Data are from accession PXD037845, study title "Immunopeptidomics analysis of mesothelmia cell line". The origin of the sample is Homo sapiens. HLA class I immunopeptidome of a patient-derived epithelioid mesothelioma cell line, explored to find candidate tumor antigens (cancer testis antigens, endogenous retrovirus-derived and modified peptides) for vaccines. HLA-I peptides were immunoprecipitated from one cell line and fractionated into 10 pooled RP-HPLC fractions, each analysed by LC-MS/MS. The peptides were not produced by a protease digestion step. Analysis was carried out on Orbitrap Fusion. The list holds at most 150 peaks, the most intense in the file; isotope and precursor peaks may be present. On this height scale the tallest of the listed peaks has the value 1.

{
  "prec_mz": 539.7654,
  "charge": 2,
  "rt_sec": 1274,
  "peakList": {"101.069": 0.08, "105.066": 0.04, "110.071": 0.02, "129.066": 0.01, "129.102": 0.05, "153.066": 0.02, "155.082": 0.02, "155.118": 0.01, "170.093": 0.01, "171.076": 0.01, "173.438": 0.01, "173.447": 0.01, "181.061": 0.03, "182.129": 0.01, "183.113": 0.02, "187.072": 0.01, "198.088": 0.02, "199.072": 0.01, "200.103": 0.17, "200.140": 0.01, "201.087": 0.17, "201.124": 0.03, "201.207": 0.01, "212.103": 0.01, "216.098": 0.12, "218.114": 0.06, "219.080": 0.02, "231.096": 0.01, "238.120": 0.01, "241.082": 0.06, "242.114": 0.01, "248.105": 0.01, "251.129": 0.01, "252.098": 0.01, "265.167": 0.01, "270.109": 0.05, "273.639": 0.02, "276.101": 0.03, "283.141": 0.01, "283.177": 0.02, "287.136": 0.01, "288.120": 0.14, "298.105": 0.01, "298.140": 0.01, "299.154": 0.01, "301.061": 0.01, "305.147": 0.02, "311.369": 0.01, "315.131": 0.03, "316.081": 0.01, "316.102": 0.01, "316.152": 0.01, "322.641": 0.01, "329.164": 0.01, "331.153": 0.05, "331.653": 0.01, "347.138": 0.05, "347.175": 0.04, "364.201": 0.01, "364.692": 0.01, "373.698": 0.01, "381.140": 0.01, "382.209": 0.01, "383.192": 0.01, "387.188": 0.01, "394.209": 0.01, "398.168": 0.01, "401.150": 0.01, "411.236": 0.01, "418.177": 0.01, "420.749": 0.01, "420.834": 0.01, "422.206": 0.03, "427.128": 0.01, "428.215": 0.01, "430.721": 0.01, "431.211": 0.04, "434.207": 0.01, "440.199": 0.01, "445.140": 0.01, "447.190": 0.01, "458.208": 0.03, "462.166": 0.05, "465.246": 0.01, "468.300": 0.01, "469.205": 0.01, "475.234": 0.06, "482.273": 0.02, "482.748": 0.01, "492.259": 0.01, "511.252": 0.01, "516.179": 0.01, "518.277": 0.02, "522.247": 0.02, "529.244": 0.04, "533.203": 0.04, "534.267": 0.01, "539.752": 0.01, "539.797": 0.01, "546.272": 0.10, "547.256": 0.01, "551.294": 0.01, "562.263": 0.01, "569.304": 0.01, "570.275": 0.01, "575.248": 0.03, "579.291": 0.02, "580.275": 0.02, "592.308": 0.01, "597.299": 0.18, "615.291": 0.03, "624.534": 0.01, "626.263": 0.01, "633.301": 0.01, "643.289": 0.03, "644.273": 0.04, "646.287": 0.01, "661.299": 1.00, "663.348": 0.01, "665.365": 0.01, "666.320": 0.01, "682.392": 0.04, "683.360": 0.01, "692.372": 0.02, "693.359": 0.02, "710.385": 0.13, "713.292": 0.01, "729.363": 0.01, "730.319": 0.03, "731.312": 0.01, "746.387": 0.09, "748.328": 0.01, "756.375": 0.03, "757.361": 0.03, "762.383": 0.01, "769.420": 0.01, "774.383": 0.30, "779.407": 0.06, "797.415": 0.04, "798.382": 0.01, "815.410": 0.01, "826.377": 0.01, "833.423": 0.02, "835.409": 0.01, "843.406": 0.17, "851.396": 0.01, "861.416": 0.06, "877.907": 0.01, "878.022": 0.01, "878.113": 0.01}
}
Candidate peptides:
#1 KAM(ox)QADISQA: 99%
PTMs: oxidation on M3; Monoisotopic mass: 1077.5125 Da; Error: +3.5 ppm; Intensity explained: 75%; Backbone bonds with an ion: 7 of 9; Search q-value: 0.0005; Source protein: Lamina-associated polypeptide 2, isoform alpha (TMPO, P42166); Protein's organism: Homo sapiens; Measured neutral mass: 1077.516 Da; Order taken from the database: K1-A2, Q9-A10
Peaks accounted for: 182.129: b2-H2O; 183.113: b2-NH3; 187.072: internal AD; 198.088: internal SQ-H2O; 200.103: y2-H2O; 200.140: b2; 201.087: y2-NH3; 201.124: internal IS; 216.098: internal SQ; 218.114: y2; 219.080: internal AM(ox); 248.105: internal M(ox)Q-CO; 273.639: b5(2+); 276.101: internal M(ox)Q; 283.177: b3-CH4SO; 287.136: y3-H2O; 288.120: y3-NH3; 298.140: internal DIS-H2O; 305.147: y3; 315.131: internal QAD; 316.152: internal DIS; 322.641: b6-NH3(2+); 329.164: b3-H2O; 331.153: b6(2+); 331.653: b6(2+)+i; 347.138: internal AM(ox)Q; 347.175: b3; 387.188: internal ADIS; 411.236: b4-CH4SO; 418.177: internal AM(ox)QA; 422.206: b8-H2O(2+); 428.215: internal QADI; 431.211: b8(2+); 458.208: b4-NH3; 462.166: internal M(ox)QAD; 475.234: b4; 482.273: b5-CH4SO; 518.277: a5; 529.244: b5-NH3; 546.272: b5; 597.299: b6-CH4SO; 633.301: a6; 643.289: b6-H2O; 644.273: b6-NH3; 661.299: b6; 710.385: b7-CH4SO; 746.387: a7; 756.375: b7-H2O; 757.361: b7-NH3; 774.383: b7; 797.415: b8-CH4SO; 833.423: a8; 843.406: b8-H2O; 861.416: b8